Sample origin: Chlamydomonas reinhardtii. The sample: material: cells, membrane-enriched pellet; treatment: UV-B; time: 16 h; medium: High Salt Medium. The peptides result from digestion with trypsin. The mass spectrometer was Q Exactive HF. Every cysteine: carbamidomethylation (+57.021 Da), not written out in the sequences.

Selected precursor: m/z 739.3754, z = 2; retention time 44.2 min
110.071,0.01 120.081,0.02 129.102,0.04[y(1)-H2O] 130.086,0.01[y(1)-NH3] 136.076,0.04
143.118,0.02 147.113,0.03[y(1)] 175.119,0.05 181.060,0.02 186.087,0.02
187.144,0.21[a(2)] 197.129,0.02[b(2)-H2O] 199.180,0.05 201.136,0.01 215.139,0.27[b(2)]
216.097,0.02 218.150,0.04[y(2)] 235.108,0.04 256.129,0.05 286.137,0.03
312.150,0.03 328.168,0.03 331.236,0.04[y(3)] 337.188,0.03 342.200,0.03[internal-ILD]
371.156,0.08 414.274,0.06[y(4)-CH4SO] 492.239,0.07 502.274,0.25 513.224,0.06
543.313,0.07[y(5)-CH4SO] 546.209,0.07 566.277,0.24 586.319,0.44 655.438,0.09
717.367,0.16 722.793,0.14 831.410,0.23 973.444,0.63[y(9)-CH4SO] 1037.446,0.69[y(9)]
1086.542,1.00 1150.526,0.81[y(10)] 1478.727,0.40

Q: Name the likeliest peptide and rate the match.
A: TLILDEADEM(+15.99)LAK (almost certain)

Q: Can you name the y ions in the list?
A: y1, y2, y3, y9 and y10.

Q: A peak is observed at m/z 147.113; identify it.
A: At m/z 147.113: y(1), corresponding to the last residue (K), charge 1+.